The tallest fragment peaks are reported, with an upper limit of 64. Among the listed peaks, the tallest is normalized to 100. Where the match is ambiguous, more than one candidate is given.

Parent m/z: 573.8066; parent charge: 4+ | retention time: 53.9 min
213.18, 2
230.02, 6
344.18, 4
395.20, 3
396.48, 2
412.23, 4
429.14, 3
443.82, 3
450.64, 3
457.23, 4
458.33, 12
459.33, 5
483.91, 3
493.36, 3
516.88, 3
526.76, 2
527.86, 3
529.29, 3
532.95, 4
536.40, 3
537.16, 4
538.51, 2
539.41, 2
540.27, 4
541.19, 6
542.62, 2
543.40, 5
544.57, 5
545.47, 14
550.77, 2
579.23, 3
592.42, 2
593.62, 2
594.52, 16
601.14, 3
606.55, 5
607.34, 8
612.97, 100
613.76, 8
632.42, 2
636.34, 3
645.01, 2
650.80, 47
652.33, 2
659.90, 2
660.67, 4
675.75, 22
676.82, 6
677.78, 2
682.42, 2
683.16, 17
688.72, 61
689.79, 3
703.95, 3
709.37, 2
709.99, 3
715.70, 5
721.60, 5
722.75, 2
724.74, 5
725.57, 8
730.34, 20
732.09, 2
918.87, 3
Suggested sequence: DNNITTGKVYSNVIQKERRG - 0.99
Modified residues: none; Intensity explained: 51%; Cleavages seen: 4 of 19; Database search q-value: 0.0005; Taxon: Schizosaccharomyces pombe; Precursor neutral mass: 2291.197 Da
Peak identities:
213.18, 2 ?
230.02, 6 b2
344.18, 4 b3
395.20, 3 ?
396.48, 2 ?
412.23, 4 ?
429.14, 3 ?
443.82, 3 ?
450.64, 3 ?
457.23, 4 b4
458.33, 12 ?
459.33, 5 ?
483.91, 3 ?
493.36, 3 ?
516.88, 3 ?
526.76, 2 ?
527.86, 3 ?
529.29, 3 ?
532.95, 4 ?
536.40, 3 ?
537.16, 4 ?
538.51, 2 ?
539.41, 2 ?
540.27, 4 ?
541.19, 6 ?
542.62, 2 ?
543.40, 5 ?
544.57, 5 ?
545.47, 14 y14+++ or b10-NH3++
550.77, 2 ?
579.23, 3 ?
592.42, 2 ?
593.62, 2 ?
594.52, 16 ?
601.14, 3 ?
606.55, 5 ?
607.34, 8 ?
612.97, 100 y16+++
613.76, 8 ?
632.42, 2 ?
636.34, 3 ?
645.01, 2 ?
650.80, 47 y17+++
652.33, 2 ?
659.90, 2 ?
660.67, 4 ?
675.75, 22 y11++
676.82, 6 ?
677.78, 2 ?
682.42, 2 ?
683.16, 17 ?
688.72, 61 y18+++
689.79, 3 ?
703.95, 3 ?
709.37, 2 ?
709.99, 3 ?
715.70, 5 ?
721.60, 5 ?
722.75, 2 ?
724.74, 5 ?
725.57, 8 ?
730.34, 20 ?
732.09, 2 ?
918.87, 3 ?

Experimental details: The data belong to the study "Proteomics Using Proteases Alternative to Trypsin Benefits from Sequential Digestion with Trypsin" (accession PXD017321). Material from Schizosaccharomyces pombe OY26 was analysed. Sample conditions: strain: oy26; material: whole cell lysate; extract: in-gel digest with AspN. Proteins were cut into peptides with Asp-N. Recorded with CID fragmentation (instrument: LTQ Orbitrap Elite). Expect fragment mass errors of up to 0.5 m/z.